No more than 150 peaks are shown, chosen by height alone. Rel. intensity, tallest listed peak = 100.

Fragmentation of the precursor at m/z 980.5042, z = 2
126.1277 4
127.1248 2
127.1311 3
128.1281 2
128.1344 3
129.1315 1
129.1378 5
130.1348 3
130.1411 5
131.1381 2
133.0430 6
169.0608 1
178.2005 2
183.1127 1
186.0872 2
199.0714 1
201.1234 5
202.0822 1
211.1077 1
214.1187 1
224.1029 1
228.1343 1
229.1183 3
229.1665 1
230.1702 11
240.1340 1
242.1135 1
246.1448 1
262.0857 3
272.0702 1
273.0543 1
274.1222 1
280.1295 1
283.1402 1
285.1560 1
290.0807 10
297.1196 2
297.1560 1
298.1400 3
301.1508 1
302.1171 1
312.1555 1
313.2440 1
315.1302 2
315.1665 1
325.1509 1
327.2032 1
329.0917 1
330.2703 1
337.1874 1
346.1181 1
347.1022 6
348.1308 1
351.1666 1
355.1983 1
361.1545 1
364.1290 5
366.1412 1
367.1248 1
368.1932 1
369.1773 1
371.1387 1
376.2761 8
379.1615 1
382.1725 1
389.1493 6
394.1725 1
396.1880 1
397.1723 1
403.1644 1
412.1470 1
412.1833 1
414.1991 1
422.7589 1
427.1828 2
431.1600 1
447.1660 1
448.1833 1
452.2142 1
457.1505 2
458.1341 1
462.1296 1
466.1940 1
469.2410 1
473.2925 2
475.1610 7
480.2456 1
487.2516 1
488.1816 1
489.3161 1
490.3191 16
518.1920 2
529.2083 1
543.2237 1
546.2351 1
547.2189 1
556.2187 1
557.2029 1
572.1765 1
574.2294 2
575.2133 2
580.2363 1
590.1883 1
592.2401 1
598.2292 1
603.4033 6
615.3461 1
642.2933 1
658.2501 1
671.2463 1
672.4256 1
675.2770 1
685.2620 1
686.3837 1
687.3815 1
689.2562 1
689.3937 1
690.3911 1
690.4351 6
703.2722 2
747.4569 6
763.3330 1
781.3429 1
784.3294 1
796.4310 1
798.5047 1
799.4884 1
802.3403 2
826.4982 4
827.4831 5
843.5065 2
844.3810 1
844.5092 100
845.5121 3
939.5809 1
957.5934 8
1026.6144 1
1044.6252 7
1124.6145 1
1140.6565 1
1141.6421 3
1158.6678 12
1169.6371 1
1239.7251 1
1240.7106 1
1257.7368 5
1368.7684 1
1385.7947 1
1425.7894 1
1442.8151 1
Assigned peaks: 844.5092: y6, 490.3191: y2, 1158.6678: y9, 230.1702: whole tag, 290.0807: internal C(cam)E, 376.2761: y1, 957.5934: y7, 1044.6252: y8, 475.1610: internal C(cam)EGQ, 133.0430: immonium C(cam), 603.4033: y3, 389.1493: b3, 747.4569: y5, 347.1022: internal C(cam)EG, 690.4351: y4, 201.1234: a2, 130.1411: reporter ion, 1257.7368: y10, 827.4831: y6-NH3, 129.1378: reporter ion, 126.1277: reporter ion, 826.4982: y6-H2O, 128.1344: reporter ion, 127.1311: reporter ion, 1141.6421: y9-NH3, 229.1183: b2, 262.0857: internal C(cam)E-CO, 130.1348: reporter ion, 845.5121: y6 13C, 128.1281: reporter ion, 131.1381: reporter ion, 703.2722: b6, 297.1196: internal EGQ-H2O, 802.3403: b7, 127.1248: reporter ion, 518.1920: b4, 186.0872: internal GQ, 315.1302: internal EGQ, 473.2925: y2-NH3, 575.2133: b5, 129.1315: reporter ion, 1140.6565: y9-H2O, 557.2029: b5-H2O, 1442.8151: y12, 242.1135: internal PGS, 469.2410: internal PGSIN, 283.1402: internal VNS-H2O, 1240.7106: y10-NH3, 285.1560: internal GQV, 274.1222: internal IC(cam), 272.0702: internal C(cam)E-H2O, 414.1991: internal EGQV, 202.0822: internal NS, 329.0917: internal C(cam)EG-H2O, 1425.7894: y12-NH3, 301.1508: internal VNS, 228.1343: internal QV, 1026.6144: y8-H2O, 547.2189: a5, 315.1665: internal NSL, 214.1187: internal VN, 685.2620: b6-H2O, 355.1983: internal SLPG, 361.1545: a3, 675.2770: a6, 371.1387: b3-H2O, 224.1029: internal PGS-H2O, 939.5809: y7-H2O, 1239.7251: y10-H2O, 403.1644: internal IC(cam)E, 297.1560: internal NSL-H2O, 1368.7684: y11-NH3, 784.3294: b7-H2O, 1385.7947: y11, 211.1077: b2-H2O, 672.4256: y4-H2O
Peptide candidates: {"DIC(cam)EGQVNSLPGSINK(tmt)": 0.99}
PTMs: carbamidomethylation on C3 and a TMT 6/10/11-plex tag on K16; Monoisotopic mass: 1958.9934 Da; Share of listed intensity explained: 83%; Backbone bonds with an ion: 14 of 15; Protein: Complement C3 (C3, P01027); Position in protein: 1156-1171; Protein's organism: Mus musculus

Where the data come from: Species: Mus musculus. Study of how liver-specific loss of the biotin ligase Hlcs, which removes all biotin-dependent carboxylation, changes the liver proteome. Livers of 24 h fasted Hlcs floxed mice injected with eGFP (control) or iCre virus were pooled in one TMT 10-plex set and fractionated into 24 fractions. Sample conditions: run type: fraction series; material: liver; genotype: Hlcs floxed; time: 24 h fasted; tmt mix: eGFP-injected control and iCre-injected Hlcs liver knockout; fraction: 20. Proteins were subjected to digestion with trypsin. The instrument was Orbitrap Fusion Lumos, and the fragmentation method was HCD.